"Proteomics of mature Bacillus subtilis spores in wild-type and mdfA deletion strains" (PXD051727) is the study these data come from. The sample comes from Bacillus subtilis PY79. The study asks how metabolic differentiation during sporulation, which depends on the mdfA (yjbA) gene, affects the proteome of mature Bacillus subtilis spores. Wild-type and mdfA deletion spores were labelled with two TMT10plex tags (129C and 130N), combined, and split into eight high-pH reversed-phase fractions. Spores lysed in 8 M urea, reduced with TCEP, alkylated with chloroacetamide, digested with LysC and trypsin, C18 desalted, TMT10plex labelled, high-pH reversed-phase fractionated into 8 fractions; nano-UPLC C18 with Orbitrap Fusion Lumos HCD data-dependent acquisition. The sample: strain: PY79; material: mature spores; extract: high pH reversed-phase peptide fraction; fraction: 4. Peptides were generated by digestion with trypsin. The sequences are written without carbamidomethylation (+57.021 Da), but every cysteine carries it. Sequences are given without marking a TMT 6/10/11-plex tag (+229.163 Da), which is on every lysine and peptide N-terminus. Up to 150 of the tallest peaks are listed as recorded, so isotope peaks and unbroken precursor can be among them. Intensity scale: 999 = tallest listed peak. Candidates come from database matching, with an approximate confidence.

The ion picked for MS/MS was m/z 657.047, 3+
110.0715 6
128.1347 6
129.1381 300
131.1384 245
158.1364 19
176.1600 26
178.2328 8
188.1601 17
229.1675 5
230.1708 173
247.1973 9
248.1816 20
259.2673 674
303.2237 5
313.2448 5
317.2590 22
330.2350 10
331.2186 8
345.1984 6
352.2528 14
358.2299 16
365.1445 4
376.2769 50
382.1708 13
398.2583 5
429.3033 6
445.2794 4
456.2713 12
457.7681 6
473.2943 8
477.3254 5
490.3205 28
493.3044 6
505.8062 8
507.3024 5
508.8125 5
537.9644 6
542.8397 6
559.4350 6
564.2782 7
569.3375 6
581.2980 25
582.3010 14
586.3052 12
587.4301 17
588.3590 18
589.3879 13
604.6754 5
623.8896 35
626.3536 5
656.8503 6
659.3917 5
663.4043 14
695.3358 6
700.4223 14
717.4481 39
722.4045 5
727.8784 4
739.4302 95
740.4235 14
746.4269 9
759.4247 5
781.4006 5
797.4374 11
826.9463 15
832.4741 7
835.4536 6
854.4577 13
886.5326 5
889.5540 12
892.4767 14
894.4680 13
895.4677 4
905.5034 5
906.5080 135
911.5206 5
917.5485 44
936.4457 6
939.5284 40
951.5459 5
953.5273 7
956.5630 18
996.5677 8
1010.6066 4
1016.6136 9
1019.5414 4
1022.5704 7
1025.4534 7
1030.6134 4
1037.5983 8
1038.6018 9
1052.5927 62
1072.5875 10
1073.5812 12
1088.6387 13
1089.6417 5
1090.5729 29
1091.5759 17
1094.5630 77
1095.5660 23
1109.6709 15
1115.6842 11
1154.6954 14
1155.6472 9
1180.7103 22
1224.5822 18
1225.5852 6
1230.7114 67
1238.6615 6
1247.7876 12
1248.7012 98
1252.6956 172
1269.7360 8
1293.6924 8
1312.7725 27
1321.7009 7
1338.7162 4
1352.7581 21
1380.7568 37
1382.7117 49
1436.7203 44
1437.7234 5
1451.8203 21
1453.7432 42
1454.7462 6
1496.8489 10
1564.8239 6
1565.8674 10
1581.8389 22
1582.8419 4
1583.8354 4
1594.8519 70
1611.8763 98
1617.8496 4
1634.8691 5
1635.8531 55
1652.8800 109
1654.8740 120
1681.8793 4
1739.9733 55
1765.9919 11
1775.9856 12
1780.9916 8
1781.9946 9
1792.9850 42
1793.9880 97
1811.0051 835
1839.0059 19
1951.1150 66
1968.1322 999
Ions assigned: 376.2769 [y1 +K] | 490.3205 [y2 +N] | 589.3879 [y3 +V] | 717.4481 [y4 +Q] | 854.4577 [y5 +D(na)] | 953.5273 [y6 +V] | 1052.5927 [y7 +V] | 1238.6615 [y9 +GE] | 1382.7117 [y11 +GS] | 587.4301 [b1 +K] | 917.5485 [b5] | 1016.6136 [b6 +V] | 508.8125 [b6++] | 1115.6842 [b7 +V] | 1252.6956 [b8 +D(na)] | 1380.7568 [b9 +Q] | 797.4374 [b11++ +VN] | 473.2943 [y2-NH3] | 700.4223 [y4-NH3] | 559.4350 [a1] | 889.5540 [a5] | 1352.7581 [a9] | 230.1708 [cleaved tag] | 128.1347 [reporter] | 129.1381 [reporter] | 131.1384 [reporter]
Best candidate: KGSGEVVDQVNK with a sodium ion in place of a proton (+21.982 Da); the site is not settled
ID confidence: low
Competing matches: n/a
Observed mass: 1968.119 Da